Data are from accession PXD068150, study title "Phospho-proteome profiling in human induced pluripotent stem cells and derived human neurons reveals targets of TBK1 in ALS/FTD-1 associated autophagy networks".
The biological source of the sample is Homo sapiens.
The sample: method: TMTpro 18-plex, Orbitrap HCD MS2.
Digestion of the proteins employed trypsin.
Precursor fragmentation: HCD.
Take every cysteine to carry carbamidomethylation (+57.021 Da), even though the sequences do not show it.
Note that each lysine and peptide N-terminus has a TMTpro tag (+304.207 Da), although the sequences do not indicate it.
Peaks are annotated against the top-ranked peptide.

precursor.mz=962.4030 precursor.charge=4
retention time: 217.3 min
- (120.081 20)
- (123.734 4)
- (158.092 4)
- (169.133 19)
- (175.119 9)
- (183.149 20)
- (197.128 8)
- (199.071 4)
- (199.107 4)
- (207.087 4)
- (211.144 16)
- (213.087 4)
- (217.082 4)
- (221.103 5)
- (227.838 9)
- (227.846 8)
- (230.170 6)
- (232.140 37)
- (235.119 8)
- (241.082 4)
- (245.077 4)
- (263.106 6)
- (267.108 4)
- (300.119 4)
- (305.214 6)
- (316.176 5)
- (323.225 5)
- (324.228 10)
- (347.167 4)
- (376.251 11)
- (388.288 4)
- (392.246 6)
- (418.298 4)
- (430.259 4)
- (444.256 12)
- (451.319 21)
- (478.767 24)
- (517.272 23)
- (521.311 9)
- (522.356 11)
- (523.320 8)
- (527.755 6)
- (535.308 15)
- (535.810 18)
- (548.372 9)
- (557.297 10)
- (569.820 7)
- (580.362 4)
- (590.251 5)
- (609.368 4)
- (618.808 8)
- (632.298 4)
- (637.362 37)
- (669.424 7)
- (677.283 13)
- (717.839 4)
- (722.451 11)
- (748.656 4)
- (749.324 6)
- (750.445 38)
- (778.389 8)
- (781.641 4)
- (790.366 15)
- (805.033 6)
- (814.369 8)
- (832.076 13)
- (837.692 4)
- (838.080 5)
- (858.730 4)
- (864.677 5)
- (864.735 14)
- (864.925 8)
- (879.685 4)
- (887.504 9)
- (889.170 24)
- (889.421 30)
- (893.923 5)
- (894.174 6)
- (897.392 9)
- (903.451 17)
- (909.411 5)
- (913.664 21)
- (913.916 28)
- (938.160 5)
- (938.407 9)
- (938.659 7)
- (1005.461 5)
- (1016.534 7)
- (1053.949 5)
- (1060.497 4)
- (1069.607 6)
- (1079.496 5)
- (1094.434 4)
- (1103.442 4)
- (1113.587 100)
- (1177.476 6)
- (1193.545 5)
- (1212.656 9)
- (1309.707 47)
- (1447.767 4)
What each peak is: 120.081 = imm F, 158.092 = y(1)-NH3, 169.133 = internal-PV-CO, 175.119 = y(1), 183.149 = internal-PI-CO, 197.128 = internal-PV, 211.144 = internal-PI, 217.082 = internal-ED-CO, 232.140 = y(2), 235.119 = internal-HP, 245.077 = internal-ED, 267.108 = internal-EH, 305.214 = intact tag, 324.228 = internal-PII, 347.167 = y(3), 376.251 = b(1), 444.256 = b(5)²⁺, 478.767 = b(6)-H3PO4²⁺, 523.320 = b(2), 527.755 = b(6)²⁺, 535.308 = b(7)-H3PO4²⁺, 535.810 = b(7)-H3PO4²⁺ iso1, 557.297 = y(10)²⁺, 590.251 = y(5), 609.368 = a(3), 618.808 = b(8)-H3PO4²⁺, 637.362 = b(3), 677.283 = y(6), 722.451 = a(4), 750.445 = b(4), 790.366 = y(7), 887.504 = b(5), 903.451 = y(8), 1016.534 = y(9), 1069.607 = b(7)-H3PO4, 1113.587 = y(10), 1212.656 = y(11), 1309.707 = y(12)
Possible sequences:
  AFNLHS(+79.97)LS(+79.97)S(+79.97)ES(+79.97)EDETEHPVPIILSNEDGR (confidence 40%)
  AFNLHS(+79.97)LS(+79.97)SES(+79.97)EDET(+79.97)EHPVPIILSNEDGR (confidence 30%)
  AFNLHS(+79.97)LS(+79.97)S(+79.97)ESEDET(+79.97)EHPVPIILSNEDGR (confidence 20%)
  AFNLHS(+79.97)LSS(+79.97)ES(+79.97)EDET(+79.97)EHPVPIILSNEDGR (confidence 5%)
Same sequence; the site is what is uncertain.
Organism: Homo sapiens